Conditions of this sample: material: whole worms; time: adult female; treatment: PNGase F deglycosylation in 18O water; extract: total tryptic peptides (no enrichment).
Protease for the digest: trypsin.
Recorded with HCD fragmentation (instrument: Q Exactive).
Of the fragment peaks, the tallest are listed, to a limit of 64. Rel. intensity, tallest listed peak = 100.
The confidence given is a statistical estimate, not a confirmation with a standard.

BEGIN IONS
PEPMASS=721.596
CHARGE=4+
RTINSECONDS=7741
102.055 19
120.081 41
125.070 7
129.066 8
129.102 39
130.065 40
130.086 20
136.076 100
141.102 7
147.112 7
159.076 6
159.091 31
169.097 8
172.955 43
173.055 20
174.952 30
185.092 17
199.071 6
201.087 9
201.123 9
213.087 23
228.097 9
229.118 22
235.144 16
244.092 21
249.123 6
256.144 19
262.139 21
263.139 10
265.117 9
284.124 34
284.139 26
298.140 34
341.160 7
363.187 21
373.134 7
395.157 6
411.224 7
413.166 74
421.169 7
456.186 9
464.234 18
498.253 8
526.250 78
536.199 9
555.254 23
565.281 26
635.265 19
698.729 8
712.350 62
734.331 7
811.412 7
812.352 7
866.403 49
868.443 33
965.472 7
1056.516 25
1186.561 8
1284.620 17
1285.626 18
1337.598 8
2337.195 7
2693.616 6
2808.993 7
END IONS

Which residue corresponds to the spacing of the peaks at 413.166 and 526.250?
Delta = 113.084; match: leucine or isoleucine (L/I) (residue mass 113.084).

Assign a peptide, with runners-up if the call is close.
DPAEIPWGVDGAEYVVESTGVFTTTDK - near certain

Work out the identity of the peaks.
136.08 → immonium Y
526.25 → b(5)
413.17 → b(4)
712.35 → y(6)
866.40 → b(8)
120.08 → immonium F
129.10 → y(1)-H2O
284.12 → b(3)
298.14 → internal PAE
868.44 → y(8)
159.09 → immonium W
565.28 → y(5)
284.14 → internal PW
1056.52 → y(10)
555.25 → internal PWGVD
213.09 → b(2)
229.12 → internal VE
262.14 → y(2)
244.09 → internal DGA
363.19 → y(3)
173.06 → internal DG
130.09 → y(1)-NH3
256.14 → internal PW-CO
102.06 → immonium E
1285.63 → y(12) 13C
464.23 → y(4)
1284.62 → y(12)
185.09 → a(2)
235.14 → internal YV-CO
263.14 → internal YV
201.09 → internal AE
201.12 → internal VE-CO
169.10 → internal PA
129.07 → internal GA
498.25 → a(5)
1337.60 → b(13)
141.10 → internal PA-CO
341.16 → internal PWG
411.22 → internal PAEI
421.17 → internal GAEY
811.41 → y(7)
965.47 → b(9)
373.13 → internal DGAE
147.11 → y(1)
395.16 → b(4)-H2O
249.12 → internal FT
159.08 → internal TG

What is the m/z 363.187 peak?
That peak, m/z 363.187, is y(3): the last 3 residues (TDK), charge 1+.

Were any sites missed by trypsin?
None present.